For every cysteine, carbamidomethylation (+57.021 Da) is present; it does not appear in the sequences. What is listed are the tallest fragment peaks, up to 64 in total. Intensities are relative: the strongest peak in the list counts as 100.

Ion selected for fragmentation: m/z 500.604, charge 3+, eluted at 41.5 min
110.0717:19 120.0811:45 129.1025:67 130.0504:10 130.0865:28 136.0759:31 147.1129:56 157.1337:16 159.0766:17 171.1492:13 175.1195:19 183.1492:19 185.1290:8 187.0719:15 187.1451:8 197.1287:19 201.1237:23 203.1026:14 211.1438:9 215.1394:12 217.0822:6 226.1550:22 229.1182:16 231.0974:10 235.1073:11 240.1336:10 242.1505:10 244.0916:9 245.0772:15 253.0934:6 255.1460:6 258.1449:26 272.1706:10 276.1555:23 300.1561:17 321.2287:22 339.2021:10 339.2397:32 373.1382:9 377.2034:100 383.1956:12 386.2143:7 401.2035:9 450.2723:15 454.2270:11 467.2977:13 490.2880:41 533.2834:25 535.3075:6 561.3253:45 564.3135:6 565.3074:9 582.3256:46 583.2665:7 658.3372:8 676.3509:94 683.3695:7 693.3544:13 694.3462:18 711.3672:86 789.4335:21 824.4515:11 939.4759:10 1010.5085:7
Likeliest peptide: KPIQDELDAITEK
Assignment confidence: very strong, 99%
Mods: none
Intensity explained: 82%
Bonds covered: 11 of 12
Precursor neutral mass: 1498.790 Da
Explained peaks:
| m/z | ion |
|---|---|
| 147.1129 | y1 |
| 276.1555 | y2 |
| 377.2034 | y3 |
| 490.2880 | y4 |
| 561.3253 | y5 |
| 676.3509 | y6 |
| 789.4335 | y7 |
| 226.1550 | b2 |
| 339.2397 | b3 |
| 467.2977 | b4 |
| 582.3256 | b5 |
| 711.3672 | b6 |
| 824.4515 | b7 |
| 939.4759 | b8 |
| 1010.5085 | b9 |
| 129.1025 | y1-18 |
| 130.0865 | y1-17 |
| 258.1449 | y2-18 |
| 658.3372 | y6-18 |
| 386.2143 | y7-18^2 |
| 321.2287 | b3-18 |
| 450.2723 | b4-17 |
| 564.3135 | b5-18 |
| 693.3544 | b6-18 |
| 694.3462 | b6-17 |
| 683.3695 | a6 |
| 157.1337 | internal AI-28 |
| 159.0766 | internal DA-28 |
| 183.1492 | internal PI-28 |
| 185.1290 | internal AI |
| 187.0719 | internal DA |
| 187.1451 | internal IT-28 |
| 197.1287 | internal IT-18 |
| 201.1237 | internal LD-28 |
| 203.1026 | internal TE-28 |
| 211.1438 | internal PI |
| 215.1394 | internal IT |
| 217.0822 | internal DE-28 |
| 229.1182 | internal LD |
| 231.0974 | internal TE |
| 242.1505 | internal IQ |
| 244.0916 | internal QD |
| 245.0772 | internal DE |
| 300.1561 | internal LDA |
| 339.2021 | internal PIQ |
| 373.1382 | internal QDE |
| 401.2035 | internal DAIT |
| 454.2270 | internal PIQD |

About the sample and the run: Proteolysis was carried out with trypsin. How were the ions fragmented? By HCD.